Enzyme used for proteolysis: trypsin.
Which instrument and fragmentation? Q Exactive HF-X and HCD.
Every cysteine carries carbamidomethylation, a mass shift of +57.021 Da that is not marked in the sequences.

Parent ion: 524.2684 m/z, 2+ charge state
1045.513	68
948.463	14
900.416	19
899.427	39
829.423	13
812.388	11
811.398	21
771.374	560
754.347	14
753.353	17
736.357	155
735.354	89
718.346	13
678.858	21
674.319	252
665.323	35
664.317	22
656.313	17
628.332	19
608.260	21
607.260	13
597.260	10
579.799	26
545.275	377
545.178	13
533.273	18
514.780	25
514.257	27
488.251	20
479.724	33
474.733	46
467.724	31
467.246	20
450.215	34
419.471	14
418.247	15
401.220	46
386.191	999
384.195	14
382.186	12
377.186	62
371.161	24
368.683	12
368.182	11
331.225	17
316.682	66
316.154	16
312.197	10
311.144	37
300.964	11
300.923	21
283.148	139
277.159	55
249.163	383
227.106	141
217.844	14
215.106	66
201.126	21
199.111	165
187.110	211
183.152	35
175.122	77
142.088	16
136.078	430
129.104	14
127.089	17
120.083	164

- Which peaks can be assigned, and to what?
  175.122,y1
401.220,y3
488.251,y4
545.275,y5
674.319,y6
771.374,y7
386.191,y7²⁺
467.724,y8²⁺
277.159,b2
384.195,y3-NH3
656.313,y6-H2O
754.347,y7-NH3
377.186,y7-H2O²⁺
249.163,a2
199.111,PE-CO internal
227.106,PE internal
371.161,PEGS internal
597.260,PEGSPE internal
136.078,immonium Y

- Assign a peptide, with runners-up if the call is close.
  1. LYPEGSPER	0.99
Probable second peptide in the scan: FYAMDRDK, 2+, precursor 523.25. Ions: b2 311.144, y3 418.247, y4 533.273, y5 664.317, y6 735.354